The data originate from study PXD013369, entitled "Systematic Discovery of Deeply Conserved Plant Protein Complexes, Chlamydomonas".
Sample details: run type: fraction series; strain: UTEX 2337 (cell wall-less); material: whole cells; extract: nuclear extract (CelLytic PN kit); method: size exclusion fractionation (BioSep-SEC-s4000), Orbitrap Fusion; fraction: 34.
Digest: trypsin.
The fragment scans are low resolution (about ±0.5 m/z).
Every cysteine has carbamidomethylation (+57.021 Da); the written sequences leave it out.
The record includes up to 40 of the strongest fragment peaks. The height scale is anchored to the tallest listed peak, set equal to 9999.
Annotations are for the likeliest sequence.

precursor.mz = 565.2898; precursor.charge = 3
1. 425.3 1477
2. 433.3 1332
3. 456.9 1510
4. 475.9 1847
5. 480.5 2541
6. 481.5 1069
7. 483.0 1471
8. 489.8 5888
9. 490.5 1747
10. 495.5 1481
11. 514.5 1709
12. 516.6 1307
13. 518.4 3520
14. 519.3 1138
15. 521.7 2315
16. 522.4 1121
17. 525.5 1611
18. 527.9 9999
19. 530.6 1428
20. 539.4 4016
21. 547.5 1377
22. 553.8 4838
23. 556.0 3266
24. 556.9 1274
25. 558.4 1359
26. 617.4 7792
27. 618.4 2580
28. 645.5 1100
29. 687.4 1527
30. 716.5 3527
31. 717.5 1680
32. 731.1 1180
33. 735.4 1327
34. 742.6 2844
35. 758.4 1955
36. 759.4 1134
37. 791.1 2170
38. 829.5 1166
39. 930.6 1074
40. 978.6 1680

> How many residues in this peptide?
The peptide has 16 residues.

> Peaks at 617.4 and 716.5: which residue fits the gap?
Measured gap 99.1 versus residue mass 99.1: a match to valine (V).

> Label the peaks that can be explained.
518.4 is y4, 617.4 is y5, 716.5 is y6, 480.5 is y8++, 645.5 is y12++, 742.6 is y14++, 495.5 is y14+++, 791.1 is y15++, 527.9 is y15+++, 735.4 is b8, 425.3 is b9++, 978.6 is b10, 489.8 is b10++, 539.4 is b11++, 731.1 is b14++, 519.3 is y4 isotope, 717.5 is y6 isotope

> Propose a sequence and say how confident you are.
{"LPGHSGSVNEVVFHSK": 0.99}